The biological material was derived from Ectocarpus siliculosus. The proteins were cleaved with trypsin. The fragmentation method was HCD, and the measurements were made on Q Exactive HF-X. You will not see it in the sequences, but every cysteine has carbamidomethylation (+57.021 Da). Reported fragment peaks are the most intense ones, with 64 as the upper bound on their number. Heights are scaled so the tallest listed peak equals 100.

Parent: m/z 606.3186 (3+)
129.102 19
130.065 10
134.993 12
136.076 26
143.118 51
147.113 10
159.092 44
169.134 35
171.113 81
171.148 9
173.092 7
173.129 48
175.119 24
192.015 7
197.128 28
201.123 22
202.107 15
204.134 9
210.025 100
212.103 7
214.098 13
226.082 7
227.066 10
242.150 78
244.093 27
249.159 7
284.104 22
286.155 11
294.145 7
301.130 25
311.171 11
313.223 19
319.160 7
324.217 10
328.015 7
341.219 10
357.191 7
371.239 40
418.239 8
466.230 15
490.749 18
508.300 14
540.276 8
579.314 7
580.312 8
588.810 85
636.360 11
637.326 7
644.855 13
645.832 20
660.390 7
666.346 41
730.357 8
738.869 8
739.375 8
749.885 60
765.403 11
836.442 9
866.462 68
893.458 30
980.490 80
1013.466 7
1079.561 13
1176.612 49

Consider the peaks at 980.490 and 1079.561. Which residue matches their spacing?
Taking the difference yields 99.071, in agreement with valine (V), residue mass 99.068.

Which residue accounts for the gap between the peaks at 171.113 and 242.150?
Observed difference: 71.037. Matching residue: alanine (A). Residue mass: 71.037.

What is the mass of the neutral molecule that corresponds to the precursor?
The expression (m/z − 1.00728) × 3 evaluates to 1815.934 Da.

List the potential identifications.
  VAAVWNPVSGAEQHPVR: 0.99

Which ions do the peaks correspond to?
a2+ (143.12) | imm. W (159.09) | int PV-CO (169.13) | b2+ (171.11) | y1+ (175.12) | int PV (197.13) | int NP (212.10) | b3+ (242.15) | int VW (286.16) | int WN (301.13) | int NPV (311.17) | a4+ (313.22) | b4+ (341.22) | int AVW (357.19) | y3+ (371.24) | y9++ (490.75) | y4+ (508.30) | y11++ (588.81) | y5+ (636.36) | y12++ (645.83) | y13-NH3++ (730.36) | y13++ (738.87) | y13++ 13C (739.38) | y6+ (765.40) | y7+ (836.44) | y8+ (893.46) | y9+ (980.49) | y10+ (1079.56) | y11+ (1176.61)

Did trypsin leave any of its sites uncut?
Zero.

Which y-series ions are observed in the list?
y1, y3, y4, y5, y6, y7, y8, y9, y10, y11, y12 and y13.

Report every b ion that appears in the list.
b2, b3 and b4.

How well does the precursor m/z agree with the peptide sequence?
Against the calculated m/z of 606.3199, the error is -2.2 ppm.